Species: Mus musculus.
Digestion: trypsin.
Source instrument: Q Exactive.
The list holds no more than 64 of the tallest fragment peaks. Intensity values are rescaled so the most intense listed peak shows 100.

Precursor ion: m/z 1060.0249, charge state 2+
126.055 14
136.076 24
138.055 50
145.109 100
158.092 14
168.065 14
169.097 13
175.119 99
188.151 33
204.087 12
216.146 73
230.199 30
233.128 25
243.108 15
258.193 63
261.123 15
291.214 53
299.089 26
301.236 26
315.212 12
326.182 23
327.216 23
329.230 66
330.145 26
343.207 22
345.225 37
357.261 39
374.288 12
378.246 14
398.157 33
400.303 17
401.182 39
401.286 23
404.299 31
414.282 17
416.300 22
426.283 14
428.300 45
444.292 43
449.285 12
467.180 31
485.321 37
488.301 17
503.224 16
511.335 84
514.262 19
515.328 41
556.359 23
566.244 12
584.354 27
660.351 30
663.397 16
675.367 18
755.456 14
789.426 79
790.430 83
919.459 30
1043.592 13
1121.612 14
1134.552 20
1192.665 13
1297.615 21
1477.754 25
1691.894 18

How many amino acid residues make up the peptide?
Residues: 18.

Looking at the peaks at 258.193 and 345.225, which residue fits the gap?
It works out to 87.032, which fits serine (S) (residue mass 87.032).

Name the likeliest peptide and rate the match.
[+144.1021]-LSVAC[+57.0215]FYGGTPYGGQIER
Confidence: 0.99

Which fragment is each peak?
136.08 immonium Y
145.11 whole tag
158.09 y1-17
175.12 y1
230.20 a1
243.11 internal GGQ
258.19 b1
327.22 b2-18
345.23 b2
416.30 a3
426.28 b3-18
444.29 b3
503.22 internal PYGGQ
515.33 b4
675.37 b5
919.46 y8
1134.55 y11
1297.62 b11

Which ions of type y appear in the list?
y1, y8 and y11.

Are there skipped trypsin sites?
Zero.

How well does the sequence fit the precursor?
Theoretical m/z 1060.0236; mass error +1.2 ppm.

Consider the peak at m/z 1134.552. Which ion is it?
For m/z 1134.552, the assignment is y11: the last 11 residues (GGTPYGGQIER), charge 1+.